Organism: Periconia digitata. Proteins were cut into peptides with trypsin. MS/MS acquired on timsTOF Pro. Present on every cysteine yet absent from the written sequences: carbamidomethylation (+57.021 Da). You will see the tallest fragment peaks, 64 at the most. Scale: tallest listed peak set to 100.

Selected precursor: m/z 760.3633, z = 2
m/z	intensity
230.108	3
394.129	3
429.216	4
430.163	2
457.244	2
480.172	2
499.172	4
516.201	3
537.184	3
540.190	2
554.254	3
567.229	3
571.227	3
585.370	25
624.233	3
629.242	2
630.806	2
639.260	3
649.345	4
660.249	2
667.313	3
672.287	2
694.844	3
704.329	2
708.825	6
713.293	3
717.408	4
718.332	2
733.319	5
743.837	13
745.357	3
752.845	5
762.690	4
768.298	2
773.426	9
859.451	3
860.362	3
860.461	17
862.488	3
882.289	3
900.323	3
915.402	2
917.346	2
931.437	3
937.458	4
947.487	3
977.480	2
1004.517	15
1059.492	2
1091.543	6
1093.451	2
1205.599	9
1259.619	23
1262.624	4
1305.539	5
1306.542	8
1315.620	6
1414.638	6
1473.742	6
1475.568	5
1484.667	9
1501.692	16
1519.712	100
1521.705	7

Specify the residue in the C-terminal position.
The residue is arginine (R).

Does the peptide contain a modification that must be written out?
No, none.

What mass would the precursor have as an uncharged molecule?
The expression (m/z − 1.00728) × 2 evaluates to 1518.712 Da.

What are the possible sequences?
EGQNSGSSGMPSIIR
Match probability: 99%

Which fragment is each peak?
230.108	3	none
394.129	3	none
429.216	4	int(MPSI)
430.163	2	none
457.244	2	none
480.172	2	none
499.172	4	b(5)-NH3
516.201	3	b(5)
537.184	3	none
540.190	2	none
554.254	3	none
567.229	3	none
571.227	3	none
585.370	25	y(5)
624.233	3	none
629.242	2	none
630.806	2	none
639.260	3	none
649.345	4	none
660.249	2	b(7)
667.313	3	y(13)(2+)
672.287	2	none
694.844	3	none
704.329	2	none
708.825	6	none
713.293	3	none
717.408	4	none
718.332	2	none
733.319	5	none
743.837	13	none
745.357	3	none
752.845	5	none
762.690	4	none
768.298	2	none
773.426	9	y(7)
859.451	3	none
860.362	3	none
860.461	17	y(8)
862.488	3	none
882.289	3	none
900.323	3	none
915.402	2	none
917.346	2	b(10)-H2O
931.437	3	none
937.458	4	none
947.487	3	y(9)
977.480	2	none
1004.517	15	y(10)
1059.492	2	none
1091.543	6	y(11)
1093.451	2	none
1205.599	9	y(12)
1259.619	23	none
1262.624	4	none
1305.539	5	none
1306.542	8	none
1315.620	6	y(13)-H2O
1414.638	6	none
1473.742	6	none
1475.568	5	none
1484.667	9	none
1501.692	16	none
1519.712	100	precursor
1521.705	7	none

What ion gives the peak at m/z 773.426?
Peak at m/z 773.426, assigned y(7): the last 7 residues (GMPSIIR), charge 1+.

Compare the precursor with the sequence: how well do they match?
m/z calculated: 760.3621. Resulting error: +1.6 ppm.

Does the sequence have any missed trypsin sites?
None.